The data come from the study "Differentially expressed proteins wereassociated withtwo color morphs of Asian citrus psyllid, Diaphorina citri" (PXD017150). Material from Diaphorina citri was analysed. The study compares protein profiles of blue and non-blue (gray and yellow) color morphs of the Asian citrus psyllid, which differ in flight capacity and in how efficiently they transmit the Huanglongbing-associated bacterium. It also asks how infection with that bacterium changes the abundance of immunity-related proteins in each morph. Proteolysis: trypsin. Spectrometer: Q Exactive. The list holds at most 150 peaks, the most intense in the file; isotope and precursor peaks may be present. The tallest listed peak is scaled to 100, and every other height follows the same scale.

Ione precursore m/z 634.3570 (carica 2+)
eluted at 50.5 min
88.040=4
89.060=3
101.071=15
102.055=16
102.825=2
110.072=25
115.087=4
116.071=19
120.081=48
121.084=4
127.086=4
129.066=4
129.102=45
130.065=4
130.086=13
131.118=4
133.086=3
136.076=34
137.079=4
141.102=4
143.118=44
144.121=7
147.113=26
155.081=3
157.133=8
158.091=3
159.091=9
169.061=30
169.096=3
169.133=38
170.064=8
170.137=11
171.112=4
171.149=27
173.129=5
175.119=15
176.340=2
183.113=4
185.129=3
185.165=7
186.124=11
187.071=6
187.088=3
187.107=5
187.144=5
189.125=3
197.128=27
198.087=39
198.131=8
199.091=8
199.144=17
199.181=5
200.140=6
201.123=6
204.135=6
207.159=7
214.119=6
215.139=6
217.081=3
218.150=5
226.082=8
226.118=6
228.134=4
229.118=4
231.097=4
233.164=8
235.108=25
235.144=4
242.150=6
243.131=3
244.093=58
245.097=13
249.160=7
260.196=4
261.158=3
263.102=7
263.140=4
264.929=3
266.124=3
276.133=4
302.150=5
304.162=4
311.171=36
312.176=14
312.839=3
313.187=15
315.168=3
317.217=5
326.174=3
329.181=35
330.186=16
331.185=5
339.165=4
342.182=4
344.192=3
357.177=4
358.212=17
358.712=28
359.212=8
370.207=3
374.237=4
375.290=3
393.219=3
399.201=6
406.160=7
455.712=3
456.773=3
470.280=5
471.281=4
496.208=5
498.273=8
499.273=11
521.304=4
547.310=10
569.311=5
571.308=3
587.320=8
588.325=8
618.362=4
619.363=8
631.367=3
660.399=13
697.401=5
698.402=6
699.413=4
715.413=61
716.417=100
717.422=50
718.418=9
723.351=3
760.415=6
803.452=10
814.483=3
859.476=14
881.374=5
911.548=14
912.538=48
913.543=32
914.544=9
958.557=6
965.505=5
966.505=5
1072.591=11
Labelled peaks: y(1) +K 147.11 | y(2) +A 218.15 | y(3) +V 317.22 | y(4) +G 374.24 | y(5) +F 521.30 | y(6) +P 618.36 | y(7) +P 715.41 | y(7)²⁺ 358.21 | y(8) +V 814.48 | b(2) +EG 187.07 | b(3) +G 244.09 | b(4) +I 357.18 | y(1)-H2O 129.10 | y(1)-NH3 130.09 | y(2)-H2O 200.14 | y(2)-NH3 201.12 | b(2)-H2O 169.06 | b(3)-H2O 226.08 | b(4)-H2O 339.17 | a(1) 102.06 | a(4) 329.18 | int GGI 228.13 | int PFG 302.15 | int PPF 342.18 | int PPFG 399.20 | int PPFGV 498.27 | int PPFGVA 569.31 | imm. F 120.08 | imm. F iso1 121.08 | b(2)-H2O iso1 170.06 | b(3) iso1 245.10 | a(4) iso1 330.19
Plausible peptides:
- EGGIPVPPFGVAK	99%
Calculated mass: 1266.6972 Da
Explained intensity: 30%
Backbone bonds with an ion: 11 of 12
From protein: Succinate--CoA ligase [ADP-forming] subunit beta, mitochondrial (LOC103507361, A0A1S3CXT8)
Position in protein: 48-60
Precursor neutral mass: 1266.699 Da
Stretches of unproven order: E1-G2